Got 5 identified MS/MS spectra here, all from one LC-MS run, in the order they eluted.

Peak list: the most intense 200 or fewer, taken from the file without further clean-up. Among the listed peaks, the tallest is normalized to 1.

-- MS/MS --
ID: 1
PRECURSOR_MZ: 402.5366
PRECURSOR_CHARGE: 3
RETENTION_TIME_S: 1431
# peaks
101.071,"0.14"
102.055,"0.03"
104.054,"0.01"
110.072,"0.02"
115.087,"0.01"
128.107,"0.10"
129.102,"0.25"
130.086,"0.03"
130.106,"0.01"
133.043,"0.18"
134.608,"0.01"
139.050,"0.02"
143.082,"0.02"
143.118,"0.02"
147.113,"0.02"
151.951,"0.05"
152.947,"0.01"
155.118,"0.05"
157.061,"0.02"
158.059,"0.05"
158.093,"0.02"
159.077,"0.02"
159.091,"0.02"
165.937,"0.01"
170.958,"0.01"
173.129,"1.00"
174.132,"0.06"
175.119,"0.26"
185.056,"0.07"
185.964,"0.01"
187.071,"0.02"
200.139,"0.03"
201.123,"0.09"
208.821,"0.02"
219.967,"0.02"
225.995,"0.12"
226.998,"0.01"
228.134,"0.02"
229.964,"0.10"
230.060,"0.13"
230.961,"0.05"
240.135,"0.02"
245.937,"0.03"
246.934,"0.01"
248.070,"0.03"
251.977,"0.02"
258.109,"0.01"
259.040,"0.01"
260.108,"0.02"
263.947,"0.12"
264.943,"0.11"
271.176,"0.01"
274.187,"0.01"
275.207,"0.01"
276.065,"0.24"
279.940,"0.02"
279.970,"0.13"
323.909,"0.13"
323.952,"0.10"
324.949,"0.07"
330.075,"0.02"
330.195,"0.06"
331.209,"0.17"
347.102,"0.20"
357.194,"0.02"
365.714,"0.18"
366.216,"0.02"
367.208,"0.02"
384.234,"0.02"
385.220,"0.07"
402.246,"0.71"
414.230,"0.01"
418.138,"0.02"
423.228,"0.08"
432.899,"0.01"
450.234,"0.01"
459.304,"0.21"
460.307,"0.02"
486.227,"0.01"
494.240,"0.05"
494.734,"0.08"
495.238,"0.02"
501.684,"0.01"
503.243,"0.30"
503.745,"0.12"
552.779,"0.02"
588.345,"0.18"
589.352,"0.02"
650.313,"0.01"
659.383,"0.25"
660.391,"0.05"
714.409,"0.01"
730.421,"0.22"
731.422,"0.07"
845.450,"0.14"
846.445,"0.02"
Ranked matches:
1) TVC[Carbamidomethyl]DAAEKGVR [99%]
Theoretical neutral mass: 1204.5870 Da; Explained intensity: 58%
Peak labels:
102.055,imm E
115.087,int(AA-CO)
133.043,imm C(cam)
143.082,int(AA)
158.093,y1-NH3
159.077,int(DA-CO)
173.129,a2
174.132,a2 M+1
175.119,y1
187.071,int(DA)
201.123,b2
248.070,int(C[Carbamidomethyl]D-CO)
258.109,int(DAA)
260.108,int(VC[Carbamidomethyl])
274.187,y2
276.065,int(C[Carbamidomethyl]D)
330.195,y6^2+
331.209,y3
347.102,int(C[Carbamidomethyl]DA)
365.714,y7^2+
366.216,y7^2+ M+1
418.138,int(C[Carbamidomethyl]DAA)
423.228,y8^2+
459.304,y4
460.307,y4 M+1
494.240,y9-H2O^2+
494.734,y9-NH3^2+
495.238,y9-NH3^2+ M+1
503.243,y9^2+
503.745,y9^2+ M+1
552.779,y10^2+
588.345,y5
589.352,y5 M+1
659.383,y6
660.391,y6 M+1
730.421,y7
731.422,y7 M+1
845.450,y8

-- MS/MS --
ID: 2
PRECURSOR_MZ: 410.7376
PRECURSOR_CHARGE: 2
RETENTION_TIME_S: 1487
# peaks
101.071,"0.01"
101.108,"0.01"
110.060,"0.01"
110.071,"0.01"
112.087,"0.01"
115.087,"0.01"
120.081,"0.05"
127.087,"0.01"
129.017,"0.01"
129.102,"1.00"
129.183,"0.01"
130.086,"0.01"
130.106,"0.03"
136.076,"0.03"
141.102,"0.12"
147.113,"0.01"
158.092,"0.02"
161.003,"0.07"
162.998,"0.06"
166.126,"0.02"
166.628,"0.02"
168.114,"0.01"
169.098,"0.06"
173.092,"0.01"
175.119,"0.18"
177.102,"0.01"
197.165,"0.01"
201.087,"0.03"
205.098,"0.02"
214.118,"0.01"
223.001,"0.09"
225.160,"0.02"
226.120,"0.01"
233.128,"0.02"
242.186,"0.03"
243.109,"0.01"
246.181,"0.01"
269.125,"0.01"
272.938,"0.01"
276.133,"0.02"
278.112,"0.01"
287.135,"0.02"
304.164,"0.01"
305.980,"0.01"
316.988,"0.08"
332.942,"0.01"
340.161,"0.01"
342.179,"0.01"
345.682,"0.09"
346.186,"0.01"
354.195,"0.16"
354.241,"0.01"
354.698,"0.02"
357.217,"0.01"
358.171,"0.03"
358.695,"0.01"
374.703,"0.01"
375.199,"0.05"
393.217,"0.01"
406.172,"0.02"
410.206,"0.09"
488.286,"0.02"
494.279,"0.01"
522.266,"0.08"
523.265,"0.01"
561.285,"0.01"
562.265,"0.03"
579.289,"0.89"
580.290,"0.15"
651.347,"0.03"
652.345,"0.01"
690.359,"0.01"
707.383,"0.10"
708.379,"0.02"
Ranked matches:
1) LKGFAER [99%]
Theoretical neutral mass: 819.4603 Da; Explained intensity: 50%
Peak labels:
101.108,imm K
112.087,imm R-NH3
120.081,imm F
158.092,y1-NH3
173.092,int(AE-CO)
175.119,y1
177.102,int(GF-CO)
201.087,int(AE)
205.098,int(GF)
225.160,b2-NH3
242.186,b2
276.133,int(GFA)
287.135,y2-NH3
304.164,y2
345.682,y6-NH3^2+
346.186,y6-NH3^2+ M+1
354.195,y6^2+
354.698,y6^2+ M+1
358.171,y3-NH3
375.199,y3
522.266,y4
523.265,y4 M+1
562.265,y5-NH3
579.289,y5
580.290,y5 M+1
690.359,y6-NH3
707.383,y6

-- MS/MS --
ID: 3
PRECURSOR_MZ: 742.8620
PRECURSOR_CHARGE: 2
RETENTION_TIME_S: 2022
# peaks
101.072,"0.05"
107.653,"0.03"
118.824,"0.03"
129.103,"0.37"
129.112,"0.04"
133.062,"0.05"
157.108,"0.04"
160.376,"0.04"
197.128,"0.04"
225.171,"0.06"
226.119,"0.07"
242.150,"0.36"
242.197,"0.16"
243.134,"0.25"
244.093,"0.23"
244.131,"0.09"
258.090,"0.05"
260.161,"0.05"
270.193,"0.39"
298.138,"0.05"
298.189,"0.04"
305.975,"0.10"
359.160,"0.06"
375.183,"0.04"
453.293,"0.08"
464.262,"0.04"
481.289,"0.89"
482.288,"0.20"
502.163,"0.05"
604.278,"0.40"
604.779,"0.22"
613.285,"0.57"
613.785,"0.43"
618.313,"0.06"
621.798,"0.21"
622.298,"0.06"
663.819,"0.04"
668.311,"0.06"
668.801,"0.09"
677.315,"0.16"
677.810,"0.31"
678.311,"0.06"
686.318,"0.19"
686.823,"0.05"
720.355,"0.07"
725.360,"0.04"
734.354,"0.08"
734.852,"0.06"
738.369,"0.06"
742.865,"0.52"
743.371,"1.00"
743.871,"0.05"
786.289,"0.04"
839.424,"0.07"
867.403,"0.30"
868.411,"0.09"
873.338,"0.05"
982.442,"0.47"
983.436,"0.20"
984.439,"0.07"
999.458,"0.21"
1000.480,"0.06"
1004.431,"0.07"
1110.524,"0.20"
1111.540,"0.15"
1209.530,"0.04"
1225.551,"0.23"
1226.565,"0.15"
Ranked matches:
1) RLPNPC[Carbamidomethyl]EDKDQL [99%]
Theoretical neutral mass: 1483.7089 Da; Explained intensity: 68%
Peak labels:
101.072,imm Q
129.112,a1
242.150,y2-H2O
242.197,a2
243.134,y2-NH3
244.093,int(DQ)
244.131,int(DK)
258.090,int(PC[Carbamidomethyl])
260.161,y2
270.193,b2
375.183,y3
453.293,a4
464.262,b4-NH3
481.289,b4
482.288,b4 M+1
502.163,int(PC[Carbamidomethyl]ED)
604.278,b10-H2O^2+
604.779,b10-H2O^2+ M+1
613.285,b10^2+
613.785,b10^2+ M+1
618.313,y5
668.311,b11-H2O^2+
668.801,b11-NH3^2+
677.315,b11^2+
720.355,b6-H2O
734.354,precursor-NH3^2+
734.852,precursor-NH3^2+ M+1
738.369,b6
742.865,precursor^2+
839.424,a7
867.403,b7
868.411,b7 M+1
982.442,b8
983.436,b8 M+1
984.439,b8 M+2
1004.431,y8
1110.524,b9
1225.551,b10
1226.565,b10 M+1

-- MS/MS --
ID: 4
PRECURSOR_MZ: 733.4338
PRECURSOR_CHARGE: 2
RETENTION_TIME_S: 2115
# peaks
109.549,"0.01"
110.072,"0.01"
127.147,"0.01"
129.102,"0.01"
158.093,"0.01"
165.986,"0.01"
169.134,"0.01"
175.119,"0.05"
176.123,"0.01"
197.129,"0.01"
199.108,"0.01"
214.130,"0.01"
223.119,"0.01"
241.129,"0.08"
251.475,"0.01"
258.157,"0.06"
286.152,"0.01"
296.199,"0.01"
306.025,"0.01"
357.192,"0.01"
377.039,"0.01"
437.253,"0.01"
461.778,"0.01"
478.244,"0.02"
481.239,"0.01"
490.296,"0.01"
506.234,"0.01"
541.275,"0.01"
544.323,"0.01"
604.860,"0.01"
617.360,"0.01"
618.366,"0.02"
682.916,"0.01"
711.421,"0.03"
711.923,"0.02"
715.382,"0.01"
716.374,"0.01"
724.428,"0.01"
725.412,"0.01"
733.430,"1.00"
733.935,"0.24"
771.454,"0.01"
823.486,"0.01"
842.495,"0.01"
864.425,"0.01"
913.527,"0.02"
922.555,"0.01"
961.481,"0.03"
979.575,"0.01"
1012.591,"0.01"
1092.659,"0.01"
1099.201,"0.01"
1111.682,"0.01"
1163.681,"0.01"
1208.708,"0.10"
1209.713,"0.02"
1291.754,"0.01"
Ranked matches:
1) TRPVVAAGAVGLAQR [99%]
Theoretical neutral mass: 1464.8525 Da; Explained intensity: 25%
Peak labels:
158.093,y1-NH3
169.134,int(PV-CO)
175.119,y1
176.123,y1 M+1
197.129,int(PV)
241.129,b2-NH3
258.157,b2
286.152,y2-NH3
296.199,int(PVV)
357.192,y3-NH3
437.253,b4-NH3
461.778,b10^2+
490.296,b11^2+
544.323,y5
604.860,y13^2+
682.916,y14^2+
724.428,precursor-H2O^2+
771.454,y8
823.486,b9
842.495,y9
913.527,y10
922.555,b10
979.575,b11
1012.591,y11
1092.659,b12
1111.682,y12
1163.681,b13
1208.708,y13
1209.713,y13 M+1
1291.754,b14

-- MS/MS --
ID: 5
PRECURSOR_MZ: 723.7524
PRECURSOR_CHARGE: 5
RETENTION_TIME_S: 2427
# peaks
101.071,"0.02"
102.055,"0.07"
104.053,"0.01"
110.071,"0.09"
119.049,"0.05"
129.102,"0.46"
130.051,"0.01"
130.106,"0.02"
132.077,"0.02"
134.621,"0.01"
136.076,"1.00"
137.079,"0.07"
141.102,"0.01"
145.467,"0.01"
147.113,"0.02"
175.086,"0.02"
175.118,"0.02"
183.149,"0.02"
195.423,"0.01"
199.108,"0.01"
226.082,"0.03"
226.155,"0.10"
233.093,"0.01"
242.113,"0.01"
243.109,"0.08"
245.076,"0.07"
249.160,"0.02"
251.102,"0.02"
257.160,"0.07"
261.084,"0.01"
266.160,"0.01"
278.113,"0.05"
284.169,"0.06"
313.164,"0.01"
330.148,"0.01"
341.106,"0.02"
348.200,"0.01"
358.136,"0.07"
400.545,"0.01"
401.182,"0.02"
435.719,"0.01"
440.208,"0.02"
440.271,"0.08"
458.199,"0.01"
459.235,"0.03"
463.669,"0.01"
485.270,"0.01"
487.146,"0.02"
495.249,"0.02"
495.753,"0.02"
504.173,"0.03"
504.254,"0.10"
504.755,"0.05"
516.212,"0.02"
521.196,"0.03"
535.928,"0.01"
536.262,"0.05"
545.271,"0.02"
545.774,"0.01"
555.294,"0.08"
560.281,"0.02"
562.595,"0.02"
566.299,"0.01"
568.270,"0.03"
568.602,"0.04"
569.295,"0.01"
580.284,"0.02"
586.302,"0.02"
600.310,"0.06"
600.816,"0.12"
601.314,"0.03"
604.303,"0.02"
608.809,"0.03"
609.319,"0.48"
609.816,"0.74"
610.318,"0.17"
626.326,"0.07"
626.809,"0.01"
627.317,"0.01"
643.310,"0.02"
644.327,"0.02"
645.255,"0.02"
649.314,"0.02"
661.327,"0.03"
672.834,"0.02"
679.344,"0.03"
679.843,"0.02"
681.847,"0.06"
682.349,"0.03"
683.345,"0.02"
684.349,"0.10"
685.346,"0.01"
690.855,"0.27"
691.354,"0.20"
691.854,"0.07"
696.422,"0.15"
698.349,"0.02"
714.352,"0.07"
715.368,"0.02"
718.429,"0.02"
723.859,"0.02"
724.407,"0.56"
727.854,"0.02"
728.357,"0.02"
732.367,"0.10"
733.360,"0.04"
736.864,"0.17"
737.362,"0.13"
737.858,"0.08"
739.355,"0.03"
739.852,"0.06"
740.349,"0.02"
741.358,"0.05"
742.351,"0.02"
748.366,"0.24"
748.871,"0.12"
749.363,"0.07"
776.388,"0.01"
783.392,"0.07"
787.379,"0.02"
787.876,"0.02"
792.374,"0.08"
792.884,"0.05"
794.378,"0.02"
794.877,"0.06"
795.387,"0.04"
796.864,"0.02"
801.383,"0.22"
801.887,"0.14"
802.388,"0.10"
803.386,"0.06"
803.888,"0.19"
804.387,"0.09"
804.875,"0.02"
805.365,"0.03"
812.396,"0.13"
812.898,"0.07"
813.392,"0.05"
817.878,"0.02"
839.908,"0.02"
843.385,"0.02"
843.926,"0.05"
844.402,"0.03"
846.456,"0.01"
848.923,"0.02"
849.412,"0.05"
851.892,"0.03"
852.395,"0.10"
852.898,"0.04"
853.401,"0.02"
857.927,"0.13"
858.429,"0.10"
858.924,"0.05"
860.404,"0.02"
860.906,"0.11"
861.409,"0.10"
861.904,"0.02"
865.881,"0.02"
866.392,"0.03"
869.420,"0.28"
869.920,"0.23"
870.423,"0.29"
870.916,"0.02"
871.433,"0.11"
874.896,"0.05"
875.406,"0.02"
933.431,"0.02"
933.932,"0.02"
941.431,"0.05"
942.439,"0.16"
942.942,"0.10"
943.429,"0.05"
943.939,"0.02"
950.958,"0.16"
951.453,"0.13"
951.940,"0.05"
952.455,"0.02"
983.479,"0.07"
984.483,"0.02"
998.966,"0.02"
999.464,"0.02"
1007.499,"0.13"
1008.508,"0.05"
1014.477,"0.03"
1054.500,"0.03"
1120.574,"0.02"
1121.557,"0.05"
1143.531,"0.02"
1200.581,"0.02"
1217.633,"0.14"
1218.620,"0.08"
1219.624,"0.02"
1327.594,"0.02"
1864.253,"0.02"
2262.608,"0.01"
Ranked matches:
1) GAKW[Oxidation]TTAPKPTMADELYNQDYPIHSVEDRHK [99%]
Theoretical neutral mass: 3613.7260 Da; Explained intensity: 67%
Peak labels:
101.071,a2
102.055,imm E
104.053,imm M
110.071,imm H
129.102,y1-H2O
130.106,y1-H2O M+1
136.076,imm Y
137.079,imm Y M+1
147.113,y1
199.108,int(PT)
226.155,int(PK)
233.093,int(TM)
243.109,int(NQ)
245.076,int(DE)
257.160,b3
266.160,y2-H2O
278.113,int(YN)
284.169,y2
330.148,int(PTM)
348.200,int(PIH)
358.136,int(NQD)
401.182,int(PTMA)
435.719,y7^2+
440.271,y3
459.235,b4
495.249,y8-H2O^2+
495.753,y8-H2O^2+ M+1
504.254,y8^2+
504.755,y8^2+ M+1
516.212,int(PTMAD)
521.196,int(YNQD)
555.294,y4
560.281,b5
600.310,y10-H2O^2+
600.816,y10-NH3^2+
601.314,y10-NH3^2+ M+1
609.319,y10^2+
643.310,b6-H2O
645.255,int(PTMADE)
661.327,b6
679.344,b13^2+
679.843,b13^2+ M+1
681.847,y11-H2O^2+
682.349,y11-H2O^2+ M+1
684.349,y5
685.346,y5 M+1
690.855,y11^2+
691.354,y11^2+ M+1
691.854,y11^2+ M+2
714.352,b7-H2O
727.854,b14-H2O^2+
728.357,b14-H2O^2+ M+1
732.367,b7
736.864,b14^2+
737.362,b14^2+ M+1
737.858,b14^2+ M+2
739.355,y12-H2O^2+
739.852,y12-NH3^2+
740.349,y12-NH3^2+ M+1
748.366,y12^2+
748.871,y12^2+ M+1
792.374,b15-H2O^2+
801.383,b15^2+
801.887,b15^2+ M+1
802.388,b15^2+ M+2
803.888,y13-NH3^2+
804.387,y13-NH3^2+ M+1
812.396,y13^2+
812.898,y13^2+ M+1
813.392,y13^2+ M+2
848.923,b16-H2O^2+
849.412,b16-NH3^2+
857.927,b16^2+
858.429,b16^2+ M+1
858.924,b16^2+ M+2
860.404,y14-H2O^2+
860.906,y14-NH3^2+
861.409,y14-NH3^2+ M+1
861.904,y14-NH3^2+ M+2
869.420,y14^2+
869.920,y14^2+ M+1
870.423,y14^2+ M+2
942.439,y15-NH3^2+
942.942,y15-NH3^2+ M+1
950.958,y15^2+
951.453,y15^2+ M+1
998.966,y16-NH3^2+
999.464,y16-NH3^2+ M+1
1007.499,y8
1008.508,y8 M+1
1120.574,y9
1217.633,y10

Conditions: Sampled organism(s): Homo sapiens. Conditions of this sample: run type: fraction series; material: kidney cortex biopsy, pooled; fraction: gel slice 14. Cleaved with trypsin. MS instrument: Q Exactive HF.